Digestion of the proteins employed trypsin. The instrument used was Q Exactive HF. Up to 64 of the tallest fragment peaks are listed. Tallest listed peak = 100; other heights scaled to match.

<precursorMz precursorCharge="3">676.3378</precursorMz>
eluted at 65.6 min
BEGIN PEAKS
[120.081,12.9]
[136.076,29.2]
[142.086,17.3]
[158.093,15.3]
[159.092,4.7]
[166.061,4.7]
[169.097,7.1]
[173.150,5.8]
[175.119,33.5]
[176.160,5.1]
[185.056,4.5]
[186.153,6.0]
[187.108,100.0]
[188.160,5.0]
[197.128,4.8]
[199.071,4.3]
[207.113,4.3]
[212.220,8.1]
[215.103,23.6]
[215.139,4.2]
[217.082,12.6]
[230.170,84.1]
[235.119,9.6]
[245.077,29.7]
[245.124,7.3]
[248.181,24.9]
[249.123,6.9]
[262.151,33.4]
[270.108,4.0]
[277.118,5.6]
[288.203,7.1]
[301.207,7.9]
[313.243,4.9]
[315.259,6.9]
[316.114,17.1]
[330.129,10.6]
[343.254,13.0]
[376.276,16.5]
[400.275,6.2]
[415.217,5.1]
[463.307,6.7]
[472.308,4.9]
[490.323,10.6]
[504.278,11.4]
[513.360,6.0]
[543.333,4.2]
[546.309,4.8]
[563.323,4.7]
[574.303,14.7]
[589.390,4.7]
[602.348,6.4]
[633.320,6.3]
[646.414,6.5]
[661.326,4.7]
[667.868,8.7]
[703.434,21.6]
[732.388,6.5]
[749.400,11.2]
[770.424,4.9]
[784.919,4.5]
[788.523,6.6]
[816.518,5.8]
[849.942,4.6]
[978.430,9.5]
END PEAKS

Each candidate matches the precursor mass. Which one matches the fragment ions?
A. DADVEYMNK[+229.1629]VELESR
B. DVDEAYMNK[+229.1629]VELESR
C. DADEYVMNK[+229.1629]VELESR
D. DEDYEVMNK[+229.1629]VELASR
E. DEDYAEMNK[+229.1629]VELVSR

B, DVDEAYMNK[+229.1629]VELESR. A count of matched b and y ions gives 8 for A, 11 for B, 7 for C, 3 for D and 3 for E.

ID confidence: firm
Assignments: immonium Y = 136.076; y1-NH3 = 158.093; y1 = 175.119; a2 = 187.108; b2 = 215.103; intact tag = 230.170; y2-NH3 = 245.124; y2 = 262.151; DEA internal = 316.114; b3 = 330.129; y4 = 504.278; y8^2+ = 602.348; y5 = 633.320; y9^2+ = 667.868; y6 = 732.388; y10^2+ = 749.400; y11^2+ = 784.919